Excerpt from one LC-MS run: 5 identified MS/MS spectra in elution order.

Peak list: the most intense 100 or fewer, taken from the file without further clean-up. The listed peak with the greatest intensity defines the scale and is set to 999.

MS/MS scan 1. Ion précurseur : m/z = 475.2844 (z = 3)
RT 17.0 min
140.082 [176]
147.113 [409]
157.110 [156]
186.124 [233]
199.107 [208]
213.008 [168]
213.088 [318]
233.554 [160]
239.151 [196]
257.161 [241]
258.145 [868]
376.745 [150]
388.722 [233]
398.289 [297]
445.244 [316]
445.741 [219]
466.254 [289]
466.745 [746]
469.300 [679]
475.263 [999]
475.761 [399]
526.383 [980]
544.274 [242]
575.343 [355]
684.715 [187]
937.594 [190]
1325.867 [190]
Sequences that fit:
  RIKKPEGKPDQK: 0.95
Error: +0.5 ppm | Cleavages seen: 6 of 11
Peak labels:
mz,ion
147.11,y1 +K
398.29,b3 +RIK
526.38,b4 +K
376.75,b6(2+) +PE
937.59,b8 +GK
469.30,b8(2+)
575.34,b10(2+) +PD
257.16,y2-18
258.15,y2-17
186.12,int(GK)
213.09,int(PD)

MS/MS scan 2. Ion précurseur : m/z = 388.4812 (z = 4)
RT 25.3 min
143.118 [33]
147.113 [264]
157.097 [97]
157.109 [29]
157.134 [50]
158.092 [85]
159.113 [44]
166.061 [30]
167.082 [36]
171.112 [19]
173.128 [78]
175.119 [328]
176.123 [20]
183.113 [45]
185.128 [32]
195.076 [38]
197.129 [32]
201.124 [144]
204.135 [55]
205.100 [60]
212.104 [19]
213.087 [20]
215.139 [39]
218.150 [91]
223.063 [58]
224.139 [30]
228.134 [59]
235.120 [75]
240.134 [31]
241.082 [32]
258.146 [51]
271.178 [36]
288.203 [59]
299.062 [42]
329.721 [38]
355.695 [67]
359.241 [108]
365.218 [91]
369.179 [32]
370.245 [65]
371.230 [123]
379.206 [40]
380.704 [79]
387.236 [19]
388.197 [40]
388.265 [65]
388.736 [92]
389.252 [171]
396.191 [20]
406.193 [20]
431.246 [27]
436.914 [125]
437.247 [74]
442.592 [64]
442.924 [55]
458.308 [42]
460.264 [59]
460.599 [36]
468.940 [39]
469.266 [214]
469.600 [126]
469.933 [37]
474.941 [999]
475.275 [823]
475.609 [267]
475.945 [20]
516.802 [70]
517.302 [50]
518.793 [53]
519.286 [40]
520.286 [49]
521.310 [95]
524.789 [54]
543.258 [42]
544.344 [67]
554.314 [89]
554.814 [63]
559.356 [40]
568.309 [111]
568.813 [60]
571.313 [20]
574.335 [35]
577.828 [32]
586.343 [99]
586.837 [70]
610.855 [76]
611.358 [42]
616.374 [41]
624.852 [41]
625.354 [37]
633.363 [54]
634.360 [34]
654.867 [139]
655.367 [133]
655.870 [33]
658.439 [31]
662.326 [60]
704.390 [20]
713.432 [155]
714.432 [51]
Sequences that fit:
  KPHRYRPGTVALR: 0.99
Error: +0.2 ppm | Cleavages seen: 11 of 12
Peak labels:
mz,ion
175.12,y1 +R
288.20,y2 +L
359.24,y3 +A
458.31,y4 +V
559.36,y5 +T
616.37,y6 +G
713.43,y7 +P
516.80,y9(2+) +YR
442.59,y11(3+) +HR
474.94,y12(3+) +P
228.13,b5(3+)
157.11,y1-18
158.09,y1-17
271.18,y2-17
586.34,y10-17(2+)
654.87,y11-17(2+)
240.13,int(GTV-18)
258.15,int(GTV)
176.12,y1 M+1
442.92,y11(3+) M+1
475.28,y12(3+) M+1
475.61,y12(3+) M+2
475.95,y12(3+) M+3
517.30,y9(2+) M+1
655.37,y11-17(2+) M+1
655.87,y11-17(2+) M+2
714.43,y7 M+1

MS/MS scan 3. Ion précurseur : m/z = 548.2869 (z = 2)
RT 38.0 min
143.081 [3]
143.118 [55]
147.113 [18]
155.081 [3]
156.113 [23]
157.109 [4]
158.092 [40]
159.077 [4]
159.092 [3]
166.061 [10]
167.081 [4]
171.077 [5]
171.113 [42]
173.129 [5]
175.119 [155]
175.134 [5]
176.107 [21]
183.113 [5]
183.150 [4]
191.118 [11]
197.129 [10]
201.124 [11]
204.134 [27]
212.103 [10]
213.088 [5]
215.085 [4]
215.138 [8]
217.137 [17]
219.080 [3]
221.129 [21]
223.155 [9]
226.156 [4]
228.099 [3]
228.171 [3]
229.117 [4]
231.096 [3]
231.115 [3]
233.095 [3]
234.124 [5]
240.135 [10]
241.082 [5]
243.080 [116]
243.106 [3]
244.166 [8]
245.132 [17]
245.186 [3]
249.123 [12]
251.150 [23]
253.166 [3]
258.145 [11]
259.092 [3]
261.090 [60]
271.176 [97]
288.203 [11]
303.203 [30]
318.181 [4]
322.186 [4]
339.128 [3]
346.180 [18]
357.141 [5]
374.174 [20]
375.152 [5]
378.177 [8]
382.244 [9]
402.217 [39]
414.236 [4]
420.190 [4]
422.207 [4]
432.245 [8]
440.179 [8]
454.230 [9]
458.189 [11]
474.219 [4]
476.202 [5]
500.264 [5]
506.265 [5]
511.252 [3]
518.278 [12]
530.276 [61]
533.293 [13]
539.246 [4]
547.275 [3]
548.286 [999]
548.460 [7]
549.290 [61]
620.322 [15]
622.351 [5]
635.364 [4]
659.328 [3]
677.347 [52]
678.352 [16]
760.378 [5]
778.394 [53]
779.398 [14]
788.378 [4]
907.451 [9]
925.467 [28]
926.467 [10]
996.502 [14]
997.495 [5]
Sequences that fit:
  VAFTGSTEVGK: 0.98
Error: -1.4 ppm | Cleavages seen: 10 of 10 | Organism: Equus caballus
Peak labels:
mz,ion
147.11,y1 +K
204.13,y2 +G
303.20,y3 +V
432.25,y4 +E
533.29,y5 +T
620.32,y6 +S
677.35,y7 +G
778.39,y8 +T
925.47,y9 +F
996.50,y10 +A
171.11,b2 +VA
318.18,b3 +F
414.24,y4-18
258.15,y5-18(2+)
760.38,y8-18
907.45,y9-18
454.23,y9-18(2+)
143.12,a2
548.29,prec(2+)
375.15,int(GSTE)
678.35,y7 M+1
779.40,y8 M+1
926.47,y9 M+1

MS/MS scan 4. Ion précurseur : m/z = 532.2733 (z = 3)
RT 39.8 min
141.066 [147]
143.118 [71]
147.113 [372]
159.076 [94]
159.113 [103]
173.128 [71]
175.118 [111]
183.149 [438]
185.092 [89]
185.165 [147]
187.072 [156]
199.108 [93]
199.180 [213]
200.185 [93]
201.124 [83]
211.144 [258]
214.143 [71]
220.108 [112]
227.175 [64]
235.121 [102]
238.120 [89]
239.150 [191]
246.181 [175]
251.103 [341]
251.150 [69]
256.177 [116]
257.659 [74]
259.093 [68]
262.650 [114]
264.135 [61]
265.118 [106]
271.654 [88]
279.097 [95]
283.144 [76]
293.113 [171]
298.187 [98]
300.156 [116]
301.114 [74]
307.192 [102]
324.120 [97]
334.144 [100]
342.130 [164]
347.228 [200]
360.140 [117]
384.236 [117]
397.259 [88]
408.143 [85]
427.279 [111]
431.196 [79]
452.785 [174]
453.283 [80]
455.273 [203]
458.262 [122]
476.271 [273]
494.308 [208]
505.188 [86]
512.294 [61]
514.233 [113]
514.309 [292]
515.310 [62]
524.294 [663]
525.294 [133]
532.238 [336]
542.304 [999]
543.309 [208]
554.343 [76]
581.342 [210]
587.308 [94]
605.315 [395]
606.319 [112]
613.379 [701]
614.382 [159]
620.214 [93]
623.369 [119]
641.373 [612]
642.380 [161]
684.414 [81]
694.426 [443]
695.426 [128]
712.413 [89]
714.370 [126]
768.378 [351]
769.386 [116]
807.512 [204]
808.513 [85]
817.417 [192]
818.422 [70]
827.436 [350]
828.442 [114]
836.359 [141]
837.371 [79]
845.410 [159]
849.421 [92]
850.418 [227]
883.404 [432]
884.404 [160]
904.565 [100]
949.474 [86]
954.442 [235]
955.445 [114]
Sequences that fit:
  VRQASVADYEETVK: 0.99
Error: -1.1 ppm | Cleavages seen: 12 of 13 | Organism: Equus caballus
Peak labels:
mz,ion
147.11,y1 +K
246.18,y2 +V
347.23,y3 +T
476.27,y4 +E
605.32,y5 +E
768.38,y6 +Y
883.40,y7 +D
954.44,y8 +A
256.18,b2 +VR
384.24,b3 +Q
455.27,b4 +A
542.30,b5 +S
271.65,b5(2+)
641.37,b6 +V
712.41,b7 +A
827.44,b8 +D
458.26,y4-18
587.31,y5-18
239.15,b2-17
524.29,b5-18
262.65,b5-18(2+)
623.37,b6-18
427.28,a4
514.31,a5
613.38,a6
684.41,a7
342.13,int(EET-18)
360.14,int(EET)
408.14,int(DYE)
515.31,a5 M+1
525.29,b5-18 M+1
543.31,b5 M+1
606.32,y5 M+1
614.38,a6 M+1
642.38,b6 M+1
769.39,y6 M+1
828.44,b8 M+1
884.40,y7 M+1
955.45,y8 M+1
Looks chimeric with: GTPLISPHIK/2 at m/z 531.82, with b2 159.08, y3 397.26, y4 494.31, y5 581.34, y6 694.43, y7 807.51, y8 904.57

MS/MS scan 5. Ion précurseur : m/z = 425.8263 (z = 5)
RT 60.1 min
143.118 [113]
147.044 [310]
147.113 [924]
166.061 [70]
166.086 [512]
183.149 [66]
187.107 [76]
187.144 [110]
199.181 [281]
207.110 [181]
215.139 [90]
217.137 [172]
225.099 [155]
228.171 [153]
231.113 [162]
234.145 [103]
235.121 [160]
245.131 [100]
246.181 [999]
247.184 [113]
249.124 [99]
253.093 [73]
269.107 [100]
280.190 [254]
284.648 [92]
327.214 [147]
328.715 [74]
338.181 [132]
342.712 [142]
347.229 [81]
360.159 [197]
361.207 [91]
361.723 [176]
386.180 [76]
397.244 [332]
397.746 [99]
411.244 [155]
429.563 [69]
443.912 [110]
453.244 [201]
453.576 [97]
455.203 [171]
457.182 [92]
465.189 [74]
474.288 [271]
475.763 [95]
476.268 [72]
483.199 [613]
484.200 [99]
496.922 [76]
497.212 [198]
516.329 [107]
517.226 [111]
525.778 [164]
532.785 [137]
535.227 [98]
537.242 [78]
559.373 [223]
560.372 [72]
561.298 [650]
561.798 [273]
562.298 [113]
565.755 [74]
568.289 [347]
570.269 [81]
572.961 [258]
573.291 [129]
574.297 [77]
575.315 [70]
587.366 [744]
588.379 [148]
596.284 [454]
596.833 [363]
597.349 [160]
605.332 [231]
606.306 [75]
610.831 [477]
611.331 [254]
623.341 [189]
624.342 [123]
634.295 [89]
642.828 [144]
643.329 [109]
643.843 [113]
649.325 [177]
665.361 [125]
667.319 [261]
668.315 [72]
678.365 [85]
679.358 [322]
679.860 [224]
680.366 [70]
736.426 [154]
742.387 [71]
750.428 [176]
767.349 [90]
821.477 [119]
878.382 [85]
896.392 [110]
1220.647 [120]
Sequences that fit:
  YAVRFIPHENGVHMIDVK: 0.98
Error: +0.6 ppm | Cleavages seen: 10 of 17 | Organism: Equus caballus
Peak labels:
mz,ion
147.11,y1 +K
246.18,y2 +V
361.21,y3 +D
474.29,y4 +I
605.33,y5 +M
742.39,y6 +H
338.18,y9(3+) +NGV
496.92,y13(3+)
750.43,b6
642.83,b11(2+)
228.17,y2-18
207.11,a2
247.18,y2 M+1
643.33,b11(2+) M+1

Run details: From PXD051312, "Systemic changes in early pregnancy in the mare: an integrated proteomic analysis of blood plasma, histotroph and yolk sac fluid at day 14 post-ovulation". Source organism: Equus caballus. Plasma lysed in Na2CO3 with inhibitors, sonicated, urea/thiourea denatured, reduced (DTT), alkylated (iodoacetamide), Lys-C/trypsin digested, lipids precipitated with formic acid, desalted; processed in batches of 12; LC-MS/MS on Orbitrap (Exactive Plus / Exploris 480). Protease for the digest: trypsin. Fragmented by HCD.